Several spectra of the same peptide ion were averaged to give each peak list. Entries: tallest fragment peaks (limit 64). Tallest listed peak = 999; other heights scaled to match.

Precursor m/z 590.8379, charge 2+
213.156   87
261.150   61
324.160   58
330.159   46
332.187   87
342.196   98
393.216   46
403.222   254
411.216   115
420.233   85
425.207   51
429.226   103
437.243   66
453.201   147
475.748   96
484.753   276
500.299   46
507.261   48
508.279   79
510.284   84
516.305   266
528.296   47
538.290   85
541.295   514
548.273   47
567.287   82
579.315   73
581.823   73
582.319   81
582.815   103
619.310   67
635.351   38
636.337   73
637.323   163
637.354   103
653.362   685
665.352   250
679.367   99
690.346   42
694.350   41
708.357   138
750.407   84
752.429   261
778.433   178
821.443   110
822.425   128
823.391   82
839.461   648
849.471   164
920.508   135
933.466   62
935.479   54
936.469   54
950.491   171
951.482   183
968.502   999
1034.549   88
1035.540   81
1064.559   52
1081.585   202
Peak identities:
ion	m/z
b2	213.156
y2	261.150
internal-SVH	324.160
internal-LES	330.159
y3	332.187
b3	342.196
internal-HIAA	393.216
y4	403.222
b4-H2O	411.216
y8++	420.233
b4	429.226
internal-SVHI	437.243
internal-ESVH	453.201
y9-H2O++	475.748
y9++	484.753
a5	500.299
b5-H2O	510.284
y5	516.305
b5	528.296
y10++	541.295
prec-H2O++	581.823
prec-NH3++	582.319
prec-NH3++ isotope	582.815
y6-NH3	636.337
a6	637.354
y6	653.362
b6	665.352
y7	752.429
b7	778.433
y8-H2O	821.443
y8-NH3	822.425
y8	839.461
b8	849.471
b9	920.508
y9-H2O	950.491
y9-NH3	951.482
y9	968.502
b10	1034.549
b10 isotope	1035.540
y10-NH3	1064.559
y10	1081.585
Plausible peptides:
#1 VLESVHIAANK, probability 0.99
Mods: none
Share of listed intensity explained: 84%
Stretches of unproven order: none

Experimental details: This one is from Zea mays. Method used for fragmentation: CID.